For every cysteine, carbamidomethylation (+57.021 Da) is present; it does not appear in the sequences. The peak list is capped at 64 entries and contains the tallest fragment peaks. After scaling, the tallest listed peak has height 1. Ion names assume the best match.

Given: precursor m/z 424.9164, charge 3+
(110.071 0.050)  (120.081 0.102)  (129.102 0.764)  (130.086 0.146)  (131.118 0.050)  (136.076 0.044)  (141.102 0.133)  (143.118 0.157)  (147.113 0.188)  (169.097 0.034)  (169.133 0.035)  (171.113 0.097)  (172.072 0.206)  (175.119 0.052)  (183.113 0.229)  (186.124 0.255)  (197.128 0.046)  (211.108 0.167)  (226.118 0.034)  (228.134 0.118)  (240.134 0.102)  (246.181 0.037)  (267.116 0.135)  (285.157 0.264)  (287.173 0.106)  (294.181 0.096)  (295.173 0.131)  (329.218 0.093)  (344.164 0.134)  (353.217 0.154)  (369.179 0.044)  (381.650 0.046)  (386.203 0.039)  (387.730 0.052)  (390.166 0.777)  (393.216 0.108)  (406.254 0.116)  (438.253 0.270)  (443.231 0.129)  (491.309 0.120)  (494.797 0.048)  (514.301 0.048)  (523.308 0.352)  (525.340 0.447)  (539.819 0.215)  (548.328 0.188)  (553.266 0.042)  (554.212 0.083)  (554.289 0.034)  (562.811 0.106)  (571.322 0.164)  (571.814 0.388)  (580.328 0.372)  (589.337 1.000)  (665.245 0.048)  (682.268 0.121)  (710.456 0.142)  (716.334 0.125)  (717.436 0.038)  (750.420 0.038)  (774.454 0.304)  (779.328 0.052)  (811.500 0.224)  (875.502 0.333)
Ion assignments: 589.337 y(5)+; 129.102 y(1)-H2O+; 525.340 y(5)-CH4SO+; 571.814 y(11)-NH3++; 580.328 y(11)++; 523.308 y(10)++; 875.502 y(8)+; 774.454 y(7)+; 438.253 y(8)++; 285.157 b(3)+; 186.124 internal-GK; 811.500 y(8)-CH4SO+; 172.072 internal-NG; 147.113 y(1)+; 548.328 y(11)-CH4SO++; 211.108 b(2)-NH3+; 571.322 y(11)-H2O++; 143.118 internal-GL-CO; 130.086 y(1)-NH3+; 710.456 y(7)-CH4SO+; 344.164 internal-PVM(ox); 295.173 y(5)++; 443.231 internal-PVM(ox)V; 491.309 y(10)-CH4SO++; 228.134 b(2)+; 406.254 y(8)-CH4SO++; 393.216 y(3)+; 287.173 internal-TGK; 171.113 internal-GL; 329.218 y(3)-CH4SO+; 387.730 y(7)++; 494.797 y(9)++; 514.301 y(10)-H2O++; 197.128 internal-PV; 386.203 internal-NGLT; 717.436 y(6)+; 246.181 y(2)+; 169.133 internal-PV-CO
Interpretation: LNGLTGKPVM(ox)VK
Confidence: confident
Modifications: oxidation on M10 | Mass error: +0.2 ppm | Protein: Small nuclear ribonucleoprotein F (SNRPF, P62306) | Order taken from the database: P8-V9

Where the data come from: Taxonomy: Homo sapiens. Fragmentation type: HCD.